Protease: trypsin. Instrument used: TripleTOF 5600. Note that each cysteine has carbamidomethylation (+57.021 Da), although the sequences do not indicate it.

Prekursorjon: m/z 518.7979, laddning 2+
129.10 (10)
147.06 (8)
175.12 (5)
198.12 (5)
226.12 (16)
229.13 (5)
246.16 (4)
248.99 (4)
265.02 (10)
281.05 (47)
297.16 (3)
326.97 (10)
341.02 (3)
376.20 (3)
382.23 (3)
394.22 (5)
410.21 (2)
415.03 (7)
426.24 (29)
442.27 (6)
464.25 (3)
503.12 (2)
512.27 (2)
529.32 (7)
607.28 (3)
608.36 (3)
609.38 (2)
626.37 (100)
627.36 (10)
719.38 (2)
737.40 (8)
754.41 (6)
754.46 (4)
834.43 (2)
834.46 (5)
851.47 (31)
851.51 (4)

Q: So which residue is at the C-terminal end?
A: Arginine, written R.

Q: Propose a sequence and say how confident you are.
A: GKPQPSPVAR
Confidence: 99%

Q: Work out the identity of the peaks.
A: 175.12 y1, 198.12 int. PQ-CO, 226.12 int. PQ, 229.13 y2-NH3, 246.16 y2, 394.22 b4-NH3, 410.21 int. PQPS, 426.24 y8^2, 442.27 y4, 512.27 y5-NH3, 529.32 y5, 608.36 y6-H2O, 626.37 y6, 627.36 y6 M+1, 737.40 y7-NH3, 754.41 y7, 834.43 y8-NH3, 851.47 y8

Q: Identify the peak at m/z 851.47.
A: m/z 851.47 is due to y8, that is, the last 8 residues (PQPSPVAR), charge 1+.

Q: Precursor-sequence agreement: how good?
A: Since the calculated m/z is 518.7985, the error works out to -1.2 ppm.

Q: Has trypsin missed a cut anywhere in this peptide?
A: No missed sites.

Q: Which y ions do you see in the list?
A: y1, y2, y4, y5, y6, y7 and y8.